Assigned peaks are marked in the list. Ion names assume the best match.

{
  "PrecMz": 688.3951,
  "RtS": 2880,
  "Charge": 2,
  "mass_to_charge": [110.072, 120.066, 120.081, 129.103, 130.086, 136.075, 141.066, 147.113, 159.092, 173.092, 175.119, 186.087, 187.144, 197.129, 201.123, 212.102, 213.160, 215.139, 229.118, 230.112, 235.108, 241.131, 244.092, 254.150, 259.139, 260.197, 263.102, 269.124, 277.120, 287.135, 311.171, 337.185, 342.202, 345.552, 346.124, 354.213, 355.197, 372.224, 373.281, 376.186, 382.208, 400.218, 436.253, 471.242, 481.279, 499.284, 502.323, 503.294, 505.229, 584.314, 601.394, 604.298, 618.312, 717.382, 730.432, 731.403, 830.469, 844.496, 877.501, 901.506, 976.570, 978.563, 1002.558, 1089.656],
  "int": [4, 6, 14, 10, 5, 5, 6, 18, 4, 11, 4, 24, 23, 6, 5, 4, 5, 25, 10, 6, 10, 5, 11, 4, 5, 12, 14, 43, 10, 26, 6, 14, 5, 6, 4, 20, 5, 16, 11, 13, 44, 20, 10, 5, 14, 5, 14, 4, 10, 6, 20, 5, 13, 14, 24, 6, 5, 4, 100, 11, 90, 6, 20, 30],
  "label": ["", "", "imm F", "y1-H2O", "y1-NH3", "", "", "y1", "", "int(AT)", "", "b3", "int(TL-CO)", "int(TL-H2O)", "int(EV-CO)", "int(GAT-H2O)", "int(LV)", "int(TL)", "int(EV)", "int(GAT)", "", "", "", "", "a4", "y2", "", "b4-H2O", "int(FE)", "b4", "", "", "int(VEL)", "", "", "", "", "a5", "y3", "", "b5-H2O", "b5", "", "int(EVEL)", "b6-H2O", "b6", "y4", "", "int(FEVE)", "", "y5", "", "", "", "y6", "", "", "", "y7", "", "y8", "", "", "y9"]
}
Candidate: GGATLVFEVELLK (confident)
Modified residues: none
Chemical formula: C64H106N14O19
Theoretical neutral mass: 1374.7759 Da
Precursor mass error: -0.2 ppm
Cleavages seen: 10 of 12
From protein: Peptidyl-prolyl cis-trans isomerase FKBP2 (FKBP2, P26885)
Organism: Homo sapiens
Measured neutral mass: 1374.776 Da
Further peaks fit a co-eluting peptide: DFITGEVISALGR (2+, m/z 689.37): y1 175.12, b2 263.10, b3 376.19, y5 503.29, y9 901.51, y10 1002.56

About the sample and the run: The sample derives from Homo sapiens. Recorded for this sample: run type: fraction series; strain: MHCC97H; material: cells; health: hepatocellular carcinoma; method: Q Exactive, data-dependent LC-MS/MS; fraction: fraction 11. Fragmentation was carried out by HCD.